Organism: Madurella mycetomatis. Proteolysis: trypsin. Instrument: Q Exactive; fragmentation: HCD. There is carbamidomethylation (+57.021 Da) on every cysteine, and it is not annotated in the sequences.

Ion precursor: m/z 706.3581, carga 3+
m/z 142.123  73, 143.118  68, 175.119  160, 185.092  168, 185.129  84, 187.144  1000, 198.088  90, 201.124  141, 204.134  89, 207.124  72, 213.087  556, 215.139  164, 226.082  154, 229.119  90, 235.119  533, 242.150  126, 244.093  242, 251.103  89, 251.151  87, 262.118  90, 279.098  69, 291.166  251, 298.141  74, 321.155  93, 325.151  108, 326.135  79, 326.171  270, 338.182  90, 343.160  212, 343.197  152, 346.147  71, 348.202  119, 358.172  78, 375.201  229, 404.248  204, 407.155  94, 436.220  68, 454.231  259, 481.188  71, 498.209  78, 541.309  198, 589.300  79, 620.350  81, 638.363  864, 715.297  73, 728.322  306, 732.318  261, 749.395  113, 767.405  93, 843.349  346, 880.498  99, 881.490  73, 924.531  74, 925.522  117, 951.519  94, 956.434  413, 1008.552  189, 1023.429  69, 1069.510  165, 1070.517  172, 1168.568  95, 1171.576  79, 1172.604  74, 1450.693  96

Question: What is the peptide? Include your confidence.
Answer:
1) TLPDLQYDYGALEPHISGK (prob. 99%)

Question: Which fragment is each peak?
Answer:
187.14 → a2
204.13 → y2
215.14 → b2
242.15 → internal GAL
291.17 → y3
326.17 → internal LPD
338.18 → internal HIS
348.20 → internal PHI
375.20 → y7-H2O^2
404.25 → y4
407.16 → internal QYD
454.23 → internal PDLQ
541.31 → y5
620.35 → y6-H2O
638.36 → y6
732.32 → internal PDLQYD
749.40 → y7-H2O
767.41 → y7
880.50 → y8
951.52 → y9
1008.55 → y10

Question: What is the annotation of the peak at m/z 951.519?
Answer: Ion y9 is the peak at m/z 951.519: the last 9 residues (ALEPHISGK), charge 1+.